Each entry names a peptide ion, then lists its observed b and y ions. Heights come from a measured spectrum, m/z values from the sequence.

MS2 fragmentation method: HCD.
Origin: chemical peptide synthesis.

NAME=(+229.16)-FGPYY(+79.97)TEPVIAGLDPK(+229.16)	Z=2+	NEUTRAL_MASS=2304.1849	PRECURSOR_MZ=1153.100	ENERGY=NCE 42
MZ|Relative intensity [%]|assignment
376.2757|15|y(1)
377.2386|16|b(1)
434.2601|14|b(2)
473.3285|100|y(2)
531.3129|1|b(3)
588.3555|2|y(3)
694.3762|8|b(4)
758.4610|2|y(5)
937.4058|4|b(5)
1038.4535|2|b(6)
1167.4961|5|b(7)
1363.6173|1|b(9)

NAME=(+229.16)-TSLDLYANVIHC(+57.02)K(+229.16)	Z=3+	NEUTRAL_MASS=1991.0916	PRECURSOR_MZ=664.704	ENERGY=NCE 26
MZ|Relative intensity [%]|assignment
337.1863|60|y(3)++
376.2757|20|y(1)
393.7283|40|y(4)++
536.3064|60|y(2)
646.3609|60|b(4)
673.3653|100|y(3)
728.9035|40|b(11)++
759.4450|40|b(5)
786.4493|40|y(4)
1107.5884|20|b(8)
1206.6567|20|b(9)
1319.7408|20|b(10)

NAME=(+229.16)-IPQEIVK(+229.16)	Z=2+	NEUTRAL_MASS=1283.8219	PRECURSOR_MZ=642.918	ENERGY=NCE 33
MZ|Relative intensity [%]|assignment
343.2543|100|b(1)
376.2757|18|y(1)
440.3070|1|b(2)
471.7947|17|y(6)++
475.3441|13|y(2)
568.3656|1|b(3)
588.4282|9|y(3)
697.4082|5|b(4)
717.4708|8|y(4)
810.4922|3|b(5)
845.5294|3|y(5)
909.5607|2|b(6)
942.5822|77|y(6)

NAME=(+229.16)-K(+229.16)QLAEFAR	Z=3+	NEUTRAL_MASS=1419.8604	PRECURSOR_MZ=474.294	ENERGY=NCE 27
MZ|Relative intensity [%]|assignment
175.1190|77|y(1)
246.1561|4|y(2)
294.2177|30|b(1)++
358.2470|21|b(2)++
393.2245|25|y(3)
414.7890|23|b(3)++
450.3076|24|b(4)++
514.8289|100|b(5)++
522.2671|3|y(4)
588.3631|64|b(6)++
593.3042|16|y(5)
623.8817|61|b(7)++
706.3882|7|y(6)
834.4468|10|y(7)

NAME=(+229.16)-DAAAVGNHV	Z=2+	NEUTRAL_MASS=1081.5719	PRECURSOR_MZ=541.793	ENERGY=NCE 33
MZ|Relative intensity [%]|assignment
255.1452|58|y(2)
345.1971|8|b(1)
369.1881|7|y(3)
416.2343|6|b(2)
426.2096|14|y(4)
483.2538|77|b(8)++
487.2714|16|b(3)
525.2780|6|y(5)
558.3085|47|b(4)
596.3151|2|y(6)
657.3769|34|b(5)
714.3984|33|b(6)
738.3893|2|y(8)
828.4413|100|b(7)

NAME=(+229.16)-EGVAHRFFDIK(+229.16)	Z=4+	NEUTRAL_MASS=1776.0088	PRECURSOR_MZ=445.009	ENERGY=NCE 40
MZ|Relative intensity [%]|assignment
293.8381|9|b(6)+++
359.2128|31|b(1)
362.2030|3|b(5)++
376.2757|100|y(1)
416.2343|87|b(2)
430.2260|5|b(9)+++
440.2535|18|b(6)++
489.3598|27|y(2)
513.7878|4|b(7)++
515.3027|42|b(3)
527.8160|5|y(6)++
586.3398|23|b(4)
596.3455|10|y(7)++
604.3867|8|y(3)
631.8640|7|y(8)++
644.8354|19|b(9)++
751.4551|3|y(4)
898.5236|5|y(5)